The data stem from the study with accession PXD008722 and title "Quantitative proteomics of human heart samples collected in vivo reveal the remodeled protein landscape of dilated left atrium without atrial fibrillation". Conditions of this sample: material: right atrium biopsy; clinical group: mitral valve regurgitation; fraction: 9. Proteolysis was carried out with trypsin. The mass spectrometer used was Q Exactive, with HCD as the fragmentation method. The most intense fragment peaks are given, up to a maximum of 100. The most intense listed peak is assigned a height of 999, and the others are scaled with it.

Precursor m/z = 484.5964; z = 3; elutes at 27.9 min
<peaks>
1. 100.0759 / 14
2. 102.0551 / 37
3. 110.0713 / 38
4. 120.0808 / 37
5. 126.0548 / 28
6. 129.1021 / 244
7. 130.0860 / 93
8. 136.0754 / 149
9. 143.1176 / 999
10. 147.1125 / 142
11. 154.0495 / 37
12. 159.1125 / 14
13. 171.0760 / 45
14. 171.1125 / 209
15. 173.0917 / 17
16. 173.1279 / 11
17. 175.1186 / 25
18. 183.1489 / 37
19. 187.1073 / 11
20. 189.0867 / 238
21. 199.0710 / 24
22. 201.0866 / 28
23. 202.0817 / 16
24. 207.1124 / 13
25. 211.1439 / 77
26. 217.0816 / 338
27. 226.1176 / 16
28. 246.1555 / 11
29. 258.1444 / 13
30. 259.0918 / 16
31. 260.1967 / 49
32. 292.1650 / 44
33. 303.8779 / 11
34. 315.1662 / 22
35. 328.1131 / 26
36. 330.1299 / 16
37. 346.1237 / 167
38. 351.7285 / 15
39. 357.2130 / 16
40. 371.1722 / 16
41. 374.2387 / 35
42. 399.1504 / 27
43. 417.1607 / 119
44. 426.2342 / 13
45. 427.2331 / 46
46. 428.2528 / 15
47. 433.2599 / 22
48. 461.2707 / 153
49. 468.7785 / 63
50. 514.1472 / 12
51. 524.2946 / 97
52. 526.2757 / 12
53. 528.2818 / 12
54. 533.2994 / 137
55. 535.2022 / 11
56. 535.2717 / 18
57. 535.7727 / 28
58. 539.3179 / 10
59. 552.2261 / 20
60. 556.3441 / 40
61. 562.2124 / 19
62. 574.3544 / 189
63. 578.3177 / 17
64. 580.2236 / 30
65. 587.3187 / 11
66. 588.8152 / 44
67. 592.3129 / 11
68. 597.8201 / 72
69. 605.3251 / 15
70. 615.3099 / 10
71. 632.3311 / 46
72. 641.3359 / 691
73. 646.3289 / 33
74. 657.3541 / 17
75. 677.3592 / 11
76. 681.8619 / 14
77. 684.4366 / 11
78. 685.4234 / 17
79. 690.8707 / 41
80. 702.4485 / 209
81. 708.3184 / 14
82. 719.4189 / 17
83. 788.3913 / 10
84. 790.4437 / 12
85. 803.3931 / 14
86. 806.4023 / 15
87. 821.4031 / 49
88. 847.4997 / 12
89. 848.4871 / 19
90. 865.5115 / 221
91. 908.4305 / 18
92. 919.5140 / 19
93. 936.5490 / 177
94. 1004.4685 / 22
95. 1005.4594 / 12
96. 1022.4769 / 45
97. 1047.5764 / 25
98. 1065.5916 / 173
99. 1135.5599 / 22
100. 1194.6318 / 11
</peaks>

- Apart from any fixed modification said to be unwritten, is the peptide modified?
  No, none to report.

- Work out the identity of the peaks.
  102.06: immonium E; 129.10: y1-H2O; 130.09: y1-NH3; 136.08: immonium Y; 143.12: a2; 147.11: y1; 159.11: int(VS-CO); 171.11: b2; 173.09: int(EA-CO); 187.11: int(VS); 189.09: int(SE-CO); 199.07: int(SE-H2O); 201.09: int(EA); 202.08: int(SN); 217.08: int(SE); 258.14: b3; 259.09: int(EE); 260.20: y2; 292.17: int(YK); 315.17: int(ISN); 328.11: int(SEE-H2O); 330.13: int(EEA); 346.12: int(SEE); 351.73: y6^2; 357.21: y3-NH3; 374.24: y3; 417.16: int(SEEA); 428.25: int(ISNL); 433.26: y7^2; 461.27: y4; 468.78: y8^2; 524.29: y9-H2O^2; 533.30: y9^2; 556.34: y5-H2O; 574.35: y5; 588.82: y10-H2O^2; 597.82: y10^2; 632.33: y11-H2O^2; 641.34: y11^2; 681.86: y12-H2O^2; 684.44: y6-H2O; 685.42: y6-NH3; 690.87: y12^2; 702.45: y6; 847.50: y7-H2O; 848.49: y7-NH3; 865.51: y7; 919.51: y8-NH3; 936.55: y8; 1047.58: y9-H2O; 1065.59: y9; 1194.63: y10

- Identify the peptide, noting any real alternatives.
  AVSEEAYKISNLK
ID confidence: secure, 99%

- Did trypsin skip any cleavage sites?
  Yes; the enzyme missed 1, after K8.